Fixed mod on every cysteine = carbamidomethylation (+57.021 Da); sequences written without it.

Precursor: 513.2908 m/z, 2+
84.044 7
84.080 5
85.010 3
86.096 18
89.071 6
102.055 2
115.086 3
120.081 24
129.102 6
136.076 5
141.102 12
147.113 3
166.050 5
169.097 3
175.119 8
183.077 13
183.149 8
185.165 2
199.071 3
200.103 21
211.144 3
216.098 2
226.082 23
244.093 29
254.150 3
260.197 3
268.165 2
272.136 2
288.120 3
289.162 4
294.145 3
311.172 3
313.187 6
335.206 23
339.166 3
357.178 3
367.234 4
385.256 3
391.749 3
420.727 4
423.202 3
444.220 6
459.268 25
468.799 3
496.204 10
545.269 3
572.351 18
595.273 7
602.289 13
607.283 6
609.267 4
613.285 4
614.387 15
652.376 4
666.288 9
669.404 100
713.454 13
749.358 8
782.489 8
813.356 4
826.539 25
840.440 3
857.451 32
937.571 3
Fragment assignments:
mz,ion
175.119,y1
289.162,y2
459.268,y4
572.351,y5
669.404,y6
335.206,y6++
782.489,y7
391.749,y7++
244.093,b2
357.178,b3
272.136,y2-NH3
652.376,y6-NH3
226.082,b2-H2O
339.166,b3-H2O
102.055,a1
216.098,a2
183.149,internal-LP-CO
211.144,internal-LP
268.165,internal-PLG
84.044,immonium E-H2O
86.096,immonium L/I
Best match: ENLPLGINR
Confidence: 0.99
Other candidates: -
Mods: none
Calculated mass: 1024.5665 Da
Precursor mass error: +0.5 ppm
Intensity explained: 48%
Cleavages seen: 6 of 8
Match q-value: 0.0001
Precursor neutral mass: 1024.567 Da
Stretches of unproven order: E1-N2, G6-I7
Probably mixed in: AQLVTPGVLK (2+, m/z 513.32): y1 147.113, b2 200.103, y2 260.197, b3 313.187, y6 614.387, y7 713.454, y8 826.539

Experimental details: Organism: Lathyrus oleraceus. The sample: material: chloroplast membrane fraction; extract: sucrose gradient membrane fraction, in-gel tryptic digest. Proteins were digested with trypsin. The instrument used was Orbitrap Eclipse.